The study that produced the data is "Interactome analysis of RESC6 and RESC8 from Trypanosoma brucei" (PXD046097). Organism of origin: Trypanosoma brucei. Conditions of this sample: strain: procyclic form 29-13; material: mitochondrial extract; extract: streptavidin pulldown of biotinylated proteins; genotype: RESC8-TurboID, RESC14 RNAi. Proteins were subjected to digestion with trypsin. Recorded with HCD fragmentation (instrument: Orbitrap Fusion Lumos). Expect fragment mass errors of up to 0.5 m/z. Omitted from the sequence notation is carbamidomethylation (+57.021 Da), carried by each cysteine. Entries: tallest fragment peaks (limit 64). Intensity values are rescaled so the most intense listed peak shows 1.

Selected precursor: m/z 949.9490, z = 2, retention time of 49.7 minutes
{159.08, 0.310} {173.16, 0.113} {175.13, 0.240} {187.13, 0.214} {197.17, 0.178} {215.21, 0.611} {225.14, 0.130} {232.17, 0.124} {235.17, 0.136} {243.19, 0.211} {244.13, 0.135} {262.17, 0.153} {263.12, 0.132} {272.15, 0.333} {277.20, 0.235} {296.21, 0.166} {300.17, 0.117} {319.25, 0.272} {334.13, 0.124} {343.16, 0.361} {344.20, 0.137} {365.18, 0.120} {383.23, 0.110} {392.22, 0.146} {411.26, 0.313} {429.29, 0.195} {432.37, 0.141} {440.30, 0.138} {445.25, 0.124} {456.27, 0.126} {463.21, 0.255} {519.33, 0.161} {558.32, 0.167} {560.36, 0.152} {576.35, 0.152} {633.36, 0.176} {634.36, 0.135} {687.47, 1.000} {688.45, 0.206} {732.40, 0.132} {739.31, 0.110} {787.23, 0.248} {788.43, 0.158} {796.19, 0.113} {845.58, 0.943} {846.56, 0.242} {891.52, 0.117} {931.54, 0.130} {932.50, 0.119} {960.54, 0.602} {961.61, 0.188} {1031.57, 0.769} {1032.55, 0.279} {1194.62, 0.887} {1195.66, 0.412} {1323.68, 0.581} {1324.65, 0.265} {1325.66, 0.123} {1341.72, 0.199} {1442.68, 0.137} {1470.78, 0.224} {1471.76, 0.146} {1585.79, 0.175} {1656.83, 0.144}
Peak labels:
- 175.13: y1 +R
- 232.17: y2 +G
- 319.25: y3 +S
- 432.37: y4 +I
- 519.33: y5 +S
- 687.47: y7 +PA
- 845.58: y9 +GT
- 960.54: y10 +D
- 1031.57: y11 +A
- 1194.62: y12 +Y
- 1323.68: y13 +E
- 1470.78: y14 +F
- 1585.79: y15 +D
- 1656.83: y16 +A
- 243.19: b2 +EI
- 429.29: b4 +AD
- 576.35: b5 +F
- 225.14: b2-H2O
- 296.21: b3-H2O
- 411.26: b4-H2O
- 558.32: b5-H2O
- 215.21: a2
- 688.45: y7 M+1
- 846.56: y9 M+1
- 961.61: y10 M+1
- 1032.55: y11 M+1
- 1195.66: y12 M+1
- 1324.65: y13 M+1
- 1471.76: y14 M+1
Ranked matches:
  EIADFEYADGTPASISGR	0.99
Mods: none
Calculated monoisotopic mass: 1897.8694 Da
Error: +7.4 ppm
Matched intensity: 63%
Bonds covered: 14 of 17
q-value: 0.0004
Protein: Uncharacterized protein (Tb11.02.2250, Q385V2)
Residues: 1345-1362
Protein's organism: Trypanosoma brucei
Measured neutral mass: 1897.883 Da